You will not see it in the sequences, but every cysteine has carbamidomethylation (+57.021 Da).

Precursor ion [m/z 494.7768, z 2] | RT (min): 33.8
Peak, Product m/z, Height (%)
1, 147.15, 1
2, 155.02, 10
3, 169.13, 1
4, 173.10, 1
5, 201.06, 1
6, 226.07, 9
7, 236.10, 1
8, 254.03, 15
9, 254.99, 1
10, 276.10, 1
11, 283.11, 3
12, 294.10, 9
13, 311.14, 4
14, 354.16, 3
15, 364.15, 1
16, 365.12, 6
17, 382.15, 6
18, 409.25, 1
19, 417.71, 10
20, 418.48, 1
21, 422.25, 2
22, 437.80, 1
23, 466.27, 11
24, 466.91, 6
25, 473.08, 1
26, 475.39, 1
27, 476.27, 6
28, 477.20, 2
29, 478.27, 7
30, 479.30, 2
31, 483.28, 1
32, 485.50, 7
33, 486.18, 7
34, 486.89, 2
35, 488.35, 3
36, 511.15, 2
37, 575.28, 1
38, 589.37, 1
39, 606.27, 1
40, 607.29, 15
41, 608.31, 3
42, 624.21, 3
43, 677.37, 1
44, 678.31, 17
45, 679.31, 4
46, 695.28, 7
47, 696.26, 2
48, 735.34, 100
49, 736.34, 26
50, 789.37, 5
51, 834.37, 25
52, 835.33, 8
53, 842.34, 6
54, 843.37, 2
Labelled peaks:
b2	155.02
a3	226.07
b3	254.03
a4	283.11
y2	294.10
b4	311.14
a5	354.16
y3	365.12
b5	382.15
y8++	417.71
y9++	466.27
y4	478.27
y4 isotope	479.30
b6	511.15
y5	607.29
y5 isotope	608.31
b7	624.21
y6	678.31
y6 isotope	679.31
b8	695.28
b8 isotope	696.26
y7	735.34
y7 isotope	736.34
y8	834.37
y8 isotope	835.33
b9	842.34
b9 isotope	843.37
First choice: GPVGAELAFK
Certainty: 99%
Formula: C46H73N11O13
Theoretical neutral mass: 987.5389 Da
Share of listed intensity explained: 84%
Stretches of unproven order: none

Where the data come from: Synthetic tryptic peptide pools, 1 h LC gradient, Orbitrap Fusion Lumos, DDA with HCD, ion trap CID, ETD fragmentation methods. Ion dissociation was performed by CID. Low-resolution MS/MS; allow 0.5 m/z on fragment masses. No biological sample was used; the peptides were synthesised.